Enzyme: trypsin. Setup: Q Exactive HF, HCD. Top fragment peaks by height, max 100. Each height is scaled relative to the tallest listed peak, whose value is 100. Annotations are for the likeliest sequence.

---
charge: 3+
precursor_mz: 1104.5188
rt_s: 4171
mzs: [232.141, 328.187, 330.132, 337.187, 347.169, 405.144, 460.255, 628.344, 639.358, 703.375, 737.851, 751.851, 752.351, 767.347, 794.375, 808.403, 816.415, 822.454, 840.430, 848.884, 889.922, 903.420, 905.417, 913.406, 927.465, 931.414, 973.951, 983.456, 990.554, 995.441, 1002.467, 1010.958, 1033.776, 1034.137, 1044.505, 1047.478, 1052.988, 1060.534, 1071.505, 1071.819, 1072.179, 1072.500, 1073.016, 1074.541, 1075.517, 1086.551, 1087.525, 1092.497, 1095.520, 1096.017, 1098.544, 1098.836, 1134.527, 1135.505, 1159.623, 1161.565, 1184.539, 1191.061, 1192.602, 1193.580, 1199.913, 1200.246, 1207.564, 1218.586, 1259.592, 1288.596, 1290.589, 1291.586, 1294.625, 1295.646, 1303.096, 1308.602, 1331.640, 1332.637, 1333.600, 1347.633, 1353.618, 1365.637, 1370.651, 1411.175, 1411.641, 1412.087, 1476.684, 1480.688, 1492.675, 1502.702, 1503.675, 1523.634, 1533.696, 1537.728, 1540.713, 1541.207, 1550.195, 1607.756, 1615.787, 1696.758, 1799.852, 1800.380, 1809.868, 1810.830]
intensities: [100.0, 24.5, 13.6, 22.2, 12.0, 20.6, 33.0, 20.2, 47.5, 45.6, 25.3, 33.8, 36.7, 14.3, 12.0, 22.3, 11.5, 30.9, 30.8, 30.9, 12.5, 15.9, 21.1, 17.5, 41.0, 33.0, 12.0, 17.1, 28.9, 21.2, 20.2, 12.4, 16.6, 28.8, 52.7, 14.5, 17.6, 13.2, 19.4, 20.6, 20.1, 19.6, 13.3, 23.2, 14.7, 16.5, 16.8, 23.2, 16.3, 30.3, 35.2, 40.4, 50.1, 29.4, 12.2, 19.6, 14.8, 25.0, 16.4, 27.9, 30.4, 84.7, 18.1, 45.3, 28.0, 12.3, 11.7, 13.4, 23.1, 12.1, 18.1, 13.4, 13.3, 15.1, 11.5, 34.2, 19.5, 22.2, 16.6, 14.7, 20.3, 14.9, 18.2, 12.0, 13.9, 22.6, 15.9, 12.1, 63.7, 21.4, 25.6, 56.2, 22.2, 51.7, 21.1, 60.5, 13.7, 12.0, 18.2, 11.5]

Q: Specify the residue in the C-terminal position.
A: R (arginine).

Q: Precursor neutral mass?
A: 3310.535 Da. Working: subtract the proton mass 1.00728 from the m/z, then multiply by 3.

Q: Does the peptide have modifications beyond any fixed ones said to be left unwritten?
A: None to report.

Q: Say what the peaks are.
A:
* 232.141 = y2
* 1533.696 = y15
* 1696.758 = y16
* 1541.207 = y28-H2O 2+
* 1044.505 = b9
* 1134.527 = y21 2+
* 703.375 = y7
* 1218.586 = y12
* 927.465 = y9
* 1098.836 = precursor-NH3 3+
* 752.351 = b13 2+ isotope
* 1347.633 = y13
* 751.851 = b13 2+
* 460.255 = y4
* 931.414 = b8
* 848.884 = y16 2+
* 840.430 = y8
* 1259.592 = y23 2+
* 1540.713 = b28 2+
* 1191.061 = y22 2+
* 328.187 = b3
* 1074.541 = y10
* 1502.702 = b13
* 808.403 = b14 2+
* 1550.195 = y28 2+
* 1365.637 = b12
* 1615.787 = b14
* 905.417 = y17 2+
* 1002.467 = y19 2+
* 628.344 = y6-H2O
* 1161.565 = y11
* 1353.618 = y25 2+
* 1809.868 = y17
* 1476.684 = y14
* 1207.564 = b10
* 1303.096 = y24 2+
* 1052.988 = y20 2+
* 913.406 = b8-H2O
* 903.420 = a8
* 1047.478 = b18 2+
* 767.347 = y15 2+
* 1492.675 = y27 2+
* 1308.602 = b11
* 1291.586 = b11-H2O isotope
* 889.922 = b15 2+
* 347.169 = y3
* 973.951 = y18 2+
* 1290.589 = b11-H2O
* 1333.600 = b24 2+

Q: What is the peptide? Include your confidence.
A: VLDYDTSHIYTGHIYGEEGSFSHGSVIDGR (very strong, 99%)

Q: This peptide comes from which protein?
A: Disintegrin and metalloproteinase domain-containing protein 10 (ADAM10, O14672), residues 94 to 123.

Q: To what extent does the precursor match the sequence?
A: +5.4 ppm, based on a calculated m/z of 1104.5128.